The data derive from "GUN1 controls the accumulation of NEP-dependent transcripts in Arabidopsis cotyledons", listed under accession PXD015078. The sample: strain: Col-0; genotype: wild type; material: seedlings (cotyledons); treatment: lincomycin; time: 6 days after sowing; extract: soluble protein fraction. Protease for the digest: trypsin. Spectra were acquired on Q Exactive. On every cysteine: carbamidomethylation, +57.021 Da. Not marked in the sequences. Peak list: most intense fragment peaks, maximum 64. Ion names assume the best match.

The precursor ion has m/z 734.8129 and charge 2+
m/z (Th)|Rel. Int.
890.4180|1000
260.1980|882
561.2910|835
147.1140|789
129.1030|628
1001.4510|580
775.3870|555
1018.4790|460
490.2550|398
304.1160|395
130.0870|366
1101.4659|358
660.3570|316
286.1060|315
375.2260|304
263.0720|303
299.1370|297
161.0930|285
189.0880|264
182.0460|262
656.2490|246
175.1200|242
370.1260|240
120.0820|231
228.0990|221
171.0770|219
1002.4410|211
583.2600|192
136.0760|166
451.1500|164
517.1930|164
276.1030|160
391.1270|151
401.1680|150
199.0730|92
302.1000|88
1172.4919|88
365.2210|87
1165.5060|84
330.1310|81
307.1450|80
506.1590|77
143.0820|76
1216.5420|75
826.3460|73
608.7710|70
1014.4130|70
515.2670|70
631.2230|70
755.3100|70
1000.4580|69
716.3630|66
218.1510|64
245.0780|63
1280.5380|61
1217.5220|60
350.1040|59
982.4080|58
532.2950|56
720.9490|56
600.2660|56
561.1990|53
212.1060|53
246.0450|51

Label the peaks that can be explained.
890.42 [y8] | 260.20 [y2] | 561.29 [y5] | 147.11 [y1] | 129.10 [y1-H2O] | 1001.45 [y9-NH3] | 775.39 [y7] | 1018.48 [y9] | 490.26 [y4] | 304.12 [b3] | 130.09 [y1-NH3] | 660.36 [y6] | 286.11 [b3-H2O] | 375.23 [y3] | 263.07 [int. DM[Oxidation]] | 161.09 [a2] | 189.09 [b2] | 171.08 [b2-H2O] | 583.26 [y10^2+] | 451.15 [b4] | 276.10 [int. M[Oxidation]Q] | 401.17 [int. DDVA] | 302.10 [int. ADD] | 1165.51 [y10] | 330.13 [int. DDV] | 506.16 [int. DM[Oxidation]QD] | 1216.54 [y11-CH4SO] | 1000.46 [y9-H2O] | 1280.54 [y11] | 350.10 [int. SDM[Oxidation]] | 561.20 [b5-H2O]

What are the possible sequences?
TSDM[Oxidation]QDDVADDIK (0.99)

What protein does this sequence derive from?
14-3-3-like protein GF14 chi (GRF1, P42643), residues 240 to 252; the same sequence is also encoded elsewhere (other genes: 1).